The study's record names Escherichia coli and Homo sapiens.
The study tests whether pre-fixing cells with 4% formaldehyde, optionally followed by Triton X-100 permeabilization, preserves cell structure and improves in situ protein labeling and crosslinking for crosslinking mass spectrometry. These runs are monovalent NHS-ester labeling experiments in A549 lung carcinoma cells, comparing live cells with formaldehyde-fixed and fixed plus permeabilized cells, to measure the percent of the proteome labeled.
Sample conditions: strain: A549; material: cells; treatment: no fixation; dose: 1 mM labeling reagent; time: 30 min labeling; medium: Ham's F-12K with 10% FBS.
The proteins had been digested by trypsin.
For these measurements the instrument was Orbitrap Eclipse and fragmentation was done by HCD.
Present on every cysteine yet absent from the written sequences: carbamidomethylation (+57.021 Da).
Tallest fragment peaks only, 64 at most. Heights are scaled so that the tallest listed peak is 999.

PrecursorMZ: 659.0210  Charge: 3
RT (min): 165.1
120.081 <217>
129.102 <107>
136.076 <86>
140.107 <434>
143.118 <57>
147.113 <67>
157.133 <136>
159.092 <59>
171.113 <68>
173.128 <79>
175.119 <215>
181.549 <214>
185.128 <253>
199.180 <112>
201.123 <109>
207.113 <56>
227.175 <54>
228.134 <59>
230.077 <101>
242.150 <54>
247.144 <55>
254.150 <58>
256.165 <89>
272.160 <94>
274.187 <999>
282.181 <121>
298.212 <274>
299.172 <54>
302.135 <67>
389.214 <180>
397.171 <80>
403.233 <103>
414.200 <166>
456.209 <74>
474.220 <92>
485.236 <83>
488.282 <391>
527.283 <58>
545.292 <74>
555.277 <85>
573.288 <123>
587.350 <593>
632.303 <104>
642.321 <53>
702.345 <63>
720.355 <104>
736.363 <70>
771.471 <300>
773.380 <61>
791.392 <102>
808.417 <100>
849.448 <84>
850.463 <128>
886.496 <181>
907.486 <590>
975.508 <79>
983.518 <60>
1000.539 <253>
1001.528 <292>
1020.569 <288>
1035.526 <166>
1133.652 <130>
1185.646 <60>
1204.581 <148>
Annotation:
- 274.19: y2
- 587.35: y5
- 488.28: y4
- 771.47: y7
- 185.13: internal LA
- 1000.54: y9
- 120.08: F immonium
- 175.12: y1
- 886.50: y8
- 389.21: y3
- 414.20: internal K[+56.0262]ND
- 1204.58: b11
- 157.13: internal LA-CO
- 573.29: b6
- 201.12: internal IS
- 720.36: b7
- 403.23: internal FAK[+56.0262]
- 791.39: b8
- 230.08: internal ND
- 272.16: b3
- 474.22: b5
- 256.17: internal AK[+56.0262]
- 555.28: b6-H2O
- 485.24: internal AK[+56.0262]ND
- 173.13: internal IS-CO
- 975.51: b9
- 456.21: b5-H2O
- 545.29: a6
- 171.11: internal GI
- 302.14: internal SDV
- 702.35: b7-H2O
- 773.38: b8-H2O
- 983.52: y9-NH3
- 254.15: b3-H2O
- 527.28: internal K[+56.0262]NDL
- 143.12: internal GI-CO
- 247.14: internal VF
- 299.17: internal K[+56.0262]N
Matches:
  TGISDVFAK[+56.0262]NDLAVVDVR, probability 90%
Modified residues: propionylation on K9
Elemental formula: C87H143N23O29
Theoretical neutral mass: 1974.0422 Da
Matched intensity: 61%
Backbone bonds with an ion: 13 of 17
Source protein: Nucleolin (NCL, P19338)